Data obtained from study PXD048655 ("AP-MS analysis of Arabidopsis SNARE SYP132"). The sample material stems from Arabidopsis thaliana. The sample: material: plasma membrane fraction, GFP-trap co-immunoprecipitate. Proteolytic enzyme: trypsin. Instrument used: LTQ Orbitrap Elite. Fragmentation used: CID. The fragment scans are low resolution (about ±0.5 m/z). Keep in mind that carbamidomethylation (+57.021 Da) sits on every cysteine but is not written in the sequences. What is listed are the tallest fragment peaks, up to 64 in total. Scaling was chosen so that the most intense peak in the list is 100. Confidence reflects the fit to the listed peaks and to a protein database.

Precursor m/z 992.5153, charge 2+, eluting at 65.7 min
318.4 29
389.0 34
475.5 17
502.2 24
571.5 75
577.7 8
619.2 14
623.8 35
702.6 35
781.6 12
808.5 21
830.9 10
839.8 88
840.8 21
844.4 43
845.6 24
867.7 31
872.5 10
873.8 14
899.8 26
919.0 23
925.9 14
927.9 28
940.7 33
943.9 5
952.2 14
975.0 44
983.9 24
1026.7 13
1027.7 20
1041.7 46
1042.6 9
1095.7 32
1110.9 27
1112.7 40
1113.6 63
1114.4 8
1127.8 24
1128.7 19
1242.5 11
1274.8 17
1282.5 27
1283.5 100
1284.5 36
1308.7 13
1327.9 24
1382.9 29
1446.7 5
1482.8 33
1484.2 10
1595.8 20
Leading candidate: AM[Oxidation]GILTVGIATTPFSFEGR [highly likely, 90%]
Molecular formula: C89H142N22O27S | Precursor error: +1.3 ppm | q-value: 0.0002 | Observed mass: 1983.016 Da | Order not shown by the fragments: A1-I4, T6-V7, G8-I9, P13-R19
Matched peaks: 389.0 b4, 502.2 b5, 702.6 b7, 839.8 y7, 840.8 y7 isotope, 872.5 b9, 940.7 y8, 943.9 b10, 983.9 prec-H2O++, 1026.7 b11-H2O, 1041.7 y9, 1042.6 y9 isotope, 1112.7 y10, 1127.8 b12-H2O, 1128.7 b12-H2O isotope, 1282.5 y12, 1482.8 y14, 1595.8 y15